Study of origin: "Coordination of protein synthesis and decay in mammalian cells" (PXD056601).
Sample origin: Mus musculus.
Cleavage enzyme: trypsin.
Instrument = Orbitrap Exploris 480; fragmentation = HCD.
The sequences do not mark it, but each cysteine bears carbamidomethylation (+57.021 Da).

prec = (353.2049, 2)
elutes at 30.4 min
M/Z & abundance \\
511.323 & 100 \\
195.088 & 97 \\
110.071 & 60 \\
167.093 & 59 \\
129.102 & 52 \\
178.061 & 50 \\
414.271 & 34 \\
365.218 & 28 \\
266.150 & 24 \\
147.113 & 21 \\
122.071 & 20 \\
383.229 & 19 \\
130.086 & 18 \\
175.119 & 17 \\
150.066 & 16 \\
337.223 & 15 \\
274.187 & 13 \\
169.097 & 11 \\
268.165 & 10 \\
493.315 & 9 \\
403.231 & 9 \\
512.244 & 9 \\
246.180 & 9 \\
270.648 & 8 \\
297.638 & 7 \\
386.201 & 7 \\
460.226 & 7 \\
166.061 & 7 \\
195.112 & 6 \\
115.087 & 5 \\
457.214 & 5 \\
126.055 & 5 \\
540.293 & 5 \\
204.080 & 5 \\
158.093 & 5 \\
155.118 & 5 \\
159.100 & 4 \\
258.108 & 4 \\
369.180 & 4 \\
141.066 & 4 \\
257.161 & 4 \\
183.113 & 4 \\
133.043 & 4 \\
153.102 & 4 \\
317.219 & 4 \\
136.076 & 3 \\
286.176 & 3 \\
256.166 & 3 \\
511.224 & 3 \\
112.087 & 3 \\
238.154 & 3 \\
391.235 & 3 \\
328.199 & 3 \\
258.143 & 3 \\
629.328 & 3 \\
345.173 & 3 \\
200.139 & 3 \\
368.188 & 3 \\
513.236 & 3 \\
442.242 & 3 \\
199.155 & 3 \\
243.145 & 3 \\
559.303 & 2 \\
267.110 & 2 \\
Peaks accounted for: 110.071 is H immonium | 129.102 is y1-H2O | 130.086 is y1-NH3 | 147.113 is y1 | 167.093 is a2 | 169.097 is internal PA | 195.088 is b2 | 195.112 is internal PP | 246.180 is y2 | 256.166 is y5 2+ | 266.150 is internal PPA | 268.165 is internal PAV | 317.219 is y3 | 365.218 is internal PPAV | 414.271 is y4 | 460.226 is b5 | 511.323 is y5 | 559.303 is b6
Best candidate: GHPPAVK, probability 0.98
Molecular formula: C32H52N10O8; Backbone bonds with an ion: 5 of 6; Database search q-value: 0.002; Protein match: Death-associated protein 1 (Dap, Q91XC8); Residues: 14-20; Organism: Mus musculus; Measured neutral mass: 704.395 Da